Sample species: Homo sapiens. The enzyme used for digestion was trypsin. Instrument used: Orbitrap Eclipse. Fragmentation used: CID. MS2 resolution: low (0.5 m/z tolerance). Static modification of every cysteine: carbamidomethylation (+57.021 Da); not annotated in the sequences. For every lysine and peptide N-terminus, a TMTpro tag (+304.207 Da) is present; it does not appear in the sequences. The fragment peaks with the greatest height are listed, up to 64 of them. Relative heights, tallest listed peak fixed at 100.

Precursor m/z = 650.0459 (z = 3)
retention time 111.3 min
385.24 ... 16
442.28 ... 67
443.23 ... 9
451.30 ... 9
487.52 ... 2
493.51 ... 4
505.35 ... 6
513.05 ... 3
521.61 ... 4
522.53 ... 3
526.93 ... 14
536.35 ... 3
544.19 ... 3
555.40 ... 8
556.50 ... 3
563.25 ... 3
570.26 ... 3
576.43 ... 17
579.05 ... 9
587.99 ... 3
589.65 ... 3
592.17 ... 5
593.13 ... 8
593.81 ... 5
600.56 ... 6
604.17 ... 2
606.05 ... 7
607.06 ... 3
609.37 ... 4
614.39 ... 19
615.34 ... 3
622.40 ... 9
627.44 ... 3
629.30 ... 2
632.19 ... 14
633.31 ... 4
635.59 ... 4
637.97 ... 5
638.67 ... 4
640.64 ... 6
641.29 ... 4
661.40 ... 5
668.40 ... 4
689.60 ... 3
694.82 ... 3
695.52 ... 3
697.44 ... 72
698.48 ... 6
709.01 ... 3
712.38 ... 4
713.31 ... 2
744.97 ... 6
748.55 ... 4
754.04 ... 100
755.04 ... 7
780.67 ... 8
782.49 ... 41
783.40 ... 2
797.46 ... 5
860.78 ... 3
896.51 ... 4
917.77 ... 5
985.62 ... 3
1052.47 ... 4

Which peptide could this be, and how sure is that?
#1 GIFPEGFVELLGPLR (99%)

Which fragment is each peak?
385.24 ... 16 [y3]
442.28 ... 67 [y4]
443.23 ... 9 [y4 iso1]
451.30 ... 9 [unassigned]
487.52 ... 2 [unassigned]
493.51 ... 4 [unassigned]
505.35 ... 6 [unassigned]
513.05 ... 3 [unassigned]
521.61 ... 4 [unassigned]
522.53 ... 3 [unassigned]
526.93 ... 14 [b7++]
536.35 ... 3 [unassigned]
544.19 ... 3 [unassigned]
555.40 ... 8 [y5]
556.50 ... 3 [y5 iso1]
563.25 ... 3 [unassigned]
570.26 ... 3 [unassigned]
576.43 ... 17 [b8++]
579.05 ... 9 [unassigned]
587.99 ... 3 [unassigned]
589.65 ... 3 [unassigned]
592.17 ... 5 [unassigned]
593.13 ... 8 [unassigned]
593.81 ... 5 [unassigned]
600.56 ... 6 [unassigned]
604.17 ... 2 [unassigned]
606.05 ... 7 [unassigned]
607.06 ... 3 [unassigned]
609.37 ... 4 [unassigned]
614.39 ... 19 [unassigned]
615.34 ... 3 [unassigned]
622.40 ... 9 [b3]
627.44 ... 3 [unassigned]
629.30 ... 2 [unassigned]
632.19 ... 14 [unassigned]
633.31 ... 4 [unassigned]
635.59 ... 4 [unassigned]
637.97 ... 5 [unassigned]
638.67 ... 4 [unassigned]
640.64 ... 6 [unassigned]
641.29 ... 4 [unassigned]
661.40 ... 5 [unassigned]
668.40 ... 4 [y6]
689.60 ... 3 [unassigned]
694.82 ... 3 [unassigned]
695.52 ... 3 [unassigned]
697.44 ... 72 [b10++]
698.48 ... 6 [unassigned]
709.01 ... 3 [unassigned]
712.38 ... 4 [unassigned]
713.31 ... 2 [unassigned]
744.97 ... 6 [unassigned]
748.55 ... 4 [unassigned]
754.04 ... 100 [b11++]
755.04 ... 7 [unassigned]
780.67 ... 8 [unassigned]
782.49 ... 41 [b12++]
783.40 ... 2 [unassigned]
797.46 ... 5 [y7]
860.78 ... 3 [unassigned]
896.51 ... 4 [y8]
917.77 ... 5 [unassigned]
985.62 ... 3 [unassigned]
1052.47 ... 4 [unassigned]

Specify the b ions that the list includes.
b3, b7, b8, b10, b11 and b12.

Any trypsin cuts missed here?
Zero missed sites.